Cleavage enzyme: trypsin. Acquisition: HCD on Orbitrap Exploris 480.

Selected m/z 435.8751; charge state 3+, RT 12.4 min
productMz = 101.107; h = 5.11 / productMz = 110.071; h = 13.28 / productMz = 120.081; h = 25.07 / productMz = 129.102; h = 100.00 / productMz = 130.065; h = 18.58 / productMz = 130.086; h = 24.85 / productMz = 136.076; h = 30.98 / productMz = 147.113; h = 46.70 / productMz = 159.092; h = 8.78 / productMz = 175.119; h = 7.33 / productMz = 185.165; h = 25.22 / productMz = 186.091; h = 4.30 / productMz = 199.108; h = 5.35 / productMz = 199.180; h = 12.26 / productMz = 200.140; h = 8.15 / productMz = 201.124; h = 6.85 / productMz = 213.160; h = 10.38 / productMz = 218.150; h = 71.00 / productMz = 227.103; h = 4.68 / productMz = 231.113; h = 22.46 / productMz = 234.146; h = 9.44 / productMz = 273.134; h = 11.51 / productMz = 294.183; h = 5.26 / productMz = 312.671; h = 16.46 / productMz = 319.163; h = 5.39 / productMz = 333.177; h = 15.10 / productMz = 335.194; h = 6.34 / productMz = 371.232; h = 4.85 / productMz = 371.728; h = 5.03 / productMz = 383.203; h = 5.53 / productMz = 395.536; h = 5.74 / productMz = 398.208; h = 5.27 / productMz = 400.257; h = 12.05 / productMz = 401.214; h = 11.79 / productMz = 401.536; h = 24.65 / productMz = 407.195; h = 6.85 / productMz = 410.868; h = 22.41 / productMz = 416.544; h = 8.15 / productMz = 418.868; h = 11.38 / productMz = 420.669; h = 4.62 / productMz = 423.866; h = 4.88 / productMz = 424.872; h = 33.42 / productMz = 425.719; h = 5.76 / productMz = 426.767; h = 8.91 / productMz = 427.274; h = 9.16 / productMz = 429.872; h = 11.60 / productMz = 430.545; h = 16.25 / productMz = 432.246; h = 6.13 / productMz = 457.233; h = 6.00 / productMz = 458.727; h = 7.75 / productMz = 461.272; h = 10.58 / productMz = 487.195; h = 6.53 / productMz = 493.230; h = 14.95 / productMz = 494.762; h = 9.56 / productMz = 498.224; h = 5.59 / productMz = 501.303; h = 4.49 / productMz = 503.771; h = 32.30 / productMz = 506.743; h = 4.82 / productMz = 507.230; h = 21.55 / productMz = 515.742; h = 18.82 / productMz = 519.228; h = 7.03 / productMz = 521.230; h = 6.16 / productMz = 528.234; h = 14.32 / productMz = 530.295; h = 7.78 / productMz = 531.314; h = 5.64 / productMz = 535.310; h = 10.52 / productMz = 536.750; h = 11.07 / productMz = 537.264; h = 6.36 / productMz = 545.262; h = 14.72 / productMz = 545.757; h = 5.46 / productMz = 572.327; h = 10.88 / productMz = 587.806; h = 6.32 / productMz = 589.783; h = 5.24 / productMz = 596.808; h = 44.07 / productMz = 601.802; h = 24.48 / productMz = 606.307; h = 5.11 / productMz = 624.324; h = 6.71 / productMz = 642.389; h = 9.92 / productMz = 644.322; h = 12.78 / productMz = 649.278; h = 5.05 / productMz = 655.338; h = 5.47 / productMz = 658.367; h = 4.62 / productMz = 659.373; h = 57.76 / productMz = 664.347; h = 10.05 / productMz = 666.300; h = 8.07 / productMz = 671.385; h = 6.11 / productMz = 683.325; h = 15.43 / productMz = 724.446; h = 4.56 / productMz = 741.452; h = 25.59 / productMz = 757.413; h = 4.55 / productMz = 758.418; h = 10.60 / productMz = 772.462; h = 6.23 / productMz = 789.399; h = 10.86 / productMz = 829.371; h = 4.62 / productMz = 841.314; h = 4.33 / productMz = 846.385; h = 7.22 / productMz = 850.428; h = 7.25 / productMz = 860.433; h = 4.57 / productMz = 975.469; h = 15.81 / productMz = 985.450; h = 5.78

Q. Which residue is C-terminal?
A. It is lysine (K).

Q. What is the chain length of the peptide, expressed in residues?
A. Length: 11 residues.

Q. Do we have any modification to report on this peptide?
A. None.

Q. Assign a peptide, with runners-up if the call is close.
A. QFNDHESLTSK - confident, 99%

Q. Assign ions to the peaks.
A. 101.107 (imm. K), 110.071 (imm. H), 120.081 (imm. F), 129.102 (y1-H2O), 130.086 (y1-NH3), 147.113 (y1), 159.092 (y3-H2O 2+), 234.146 (y2), 335.194 (y3), 401.214 (y7 2+), 420.669 (b7-H2O 2+), 429.872 (precursor-H2O 3+), 458.727 (y8 2+), 487.195 (b4-H2O), 506.743 (y9-H2O 2+), 507.230 (y9-NH3 2+), 515.742 (y9 2+), 528.234 (b9-NH3 2+), 535.310 (y5), 664.347 (y6), 841.314 (b7-NH3)
Further peaks fit a co-eluting peptide: KPLVIGDK (2+), giving 319.163 (y3), 432.246 (y4), 531.314 (y5), 741.452 (y7)